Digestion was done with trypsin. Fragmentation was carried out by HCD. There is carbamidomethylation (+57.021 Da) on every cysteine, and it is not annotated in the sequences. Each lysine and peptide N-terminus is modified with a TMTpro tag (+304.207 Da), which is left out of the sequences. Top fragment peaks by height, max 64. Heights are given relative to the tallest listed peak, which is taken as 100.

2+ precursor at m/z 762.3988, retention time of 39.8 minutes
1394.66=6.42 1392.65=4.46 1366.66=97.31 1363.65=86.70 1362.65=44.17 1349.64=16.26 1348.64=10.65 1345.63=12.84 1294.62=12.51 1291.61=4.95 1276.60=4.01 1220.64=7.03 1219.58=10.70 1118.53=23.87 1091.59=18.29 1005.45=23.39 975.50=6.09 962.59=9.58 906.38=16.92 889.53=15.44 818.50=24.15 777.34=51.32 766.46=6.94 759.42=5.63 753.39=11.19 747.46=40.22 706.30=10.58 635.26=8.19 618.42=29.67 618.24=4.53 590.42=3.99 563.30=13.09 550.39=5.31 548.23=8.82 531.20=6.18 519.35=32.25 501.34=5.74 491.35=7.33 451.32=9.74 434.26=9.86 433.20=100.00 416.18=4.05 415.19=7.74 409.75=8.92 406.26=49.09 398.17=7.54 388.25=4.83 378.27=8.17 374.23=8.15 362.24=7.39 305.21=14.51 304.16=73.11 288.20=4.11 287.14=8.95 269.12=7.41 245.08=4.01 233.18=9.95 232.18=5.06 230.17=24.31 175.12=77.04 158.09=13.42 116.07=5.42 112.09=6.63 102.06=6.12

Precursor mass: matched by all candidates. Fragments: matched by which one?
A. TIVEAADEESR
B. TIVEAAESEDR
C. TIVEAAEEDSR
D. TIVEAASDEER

Option: D; peptide: TIVEAASDEER. Matched fragment ions of the b and y series: 13 for A, 13 for B, 13 for C and 18 for D.

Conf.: 0.99
Annotation: 102.06 -> imm. E | 112.09 -> imm. R-NH3 | 158.09 -> y1-NH3 | 175.12 -> y1 | 245.08 -> internal DE | 287.14 -> y2-NH3 | 304.16 -> y2 | 305.21 -> whole tag | 378.27 -> a1 | 406.26 -> b1 | 415.19 -> y3-H2O | 416.18 -> y3-NH3 | 433.20 -> y3 | 491.35 -> a2 | 501.34 -> b2-H2O | 519.35 -> b2 | 531.20 -> y4-NH3 | 548.23 -> y4 | 590.42 -> a3 | 618.24 -> y5-NH3 | 618.42 -> b3 | 635.26 -> y5 | 706.30 -> y6 | 747.46 -> b4 | 753.39 -> parent-H2O++ | 777.34 -> y7 | 818.50 -> b5 | 889.53 -> b6 | 906.38 -> y8 | 1005.45 -> y9 | 1091.59 -> b8 | 1118.53 -> y10 | 1220.64 -> b9
Probable second peptide in the scan: EEPVSEVK [z=2] - 451.32 -> y1 | 550.39 -> y2 | 563.30 -> b2 | 759.42 -> b4 | 766.46 -> y4 | 962.59 -> y6 | 975.50 -> b6